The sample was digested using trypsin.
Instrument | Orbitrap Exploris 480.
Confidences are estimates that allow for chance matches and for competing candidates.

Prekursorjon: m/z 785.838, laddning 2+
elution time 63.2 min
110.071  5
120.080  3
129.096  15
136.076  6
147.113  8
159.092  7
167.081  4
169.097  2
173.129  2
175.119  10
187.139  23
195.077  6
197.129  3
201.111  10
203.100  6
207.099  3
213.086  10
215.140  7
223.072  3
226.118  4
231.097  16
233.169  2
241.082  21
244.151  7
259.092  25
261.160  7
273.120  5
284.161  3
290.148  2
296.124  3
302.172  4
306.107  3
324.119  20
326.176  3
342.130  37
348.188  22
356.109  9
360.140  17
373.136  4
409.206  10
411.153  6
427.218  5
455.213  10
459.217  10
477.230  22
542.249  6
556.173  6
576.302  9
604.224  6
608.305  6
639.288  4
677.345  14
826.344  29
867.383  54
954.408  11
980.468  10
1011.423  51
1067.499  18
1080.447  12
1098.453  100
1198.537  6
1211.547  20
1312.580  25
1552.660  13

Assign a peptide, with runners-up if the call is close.
QEDMSLPMYWDR [99%]

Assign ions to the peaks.
175.119 [y1], 290.148 [y2], 639.288 [y4], 867.383 [y6], 980.468 [y7], 1067.499 [y8], 1198.537 [y9], 373.136 [b3], 273.120 [y2-NH3], 241.082 [b2-NH3], 356.109 [b3-NH3], 136.076 [imm(Y)], 159.092 [imm(W)]

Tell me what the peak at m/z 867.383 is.
You are looking at y6 at m/z 867.383, which corresponds to the last 6 residues (PMYWDR), charge 1+.

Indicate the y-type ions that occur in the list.
y1, y2, y4, y6, y7, y8 and y9.

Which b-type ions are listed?
b3.

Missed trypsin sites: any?
None were missed.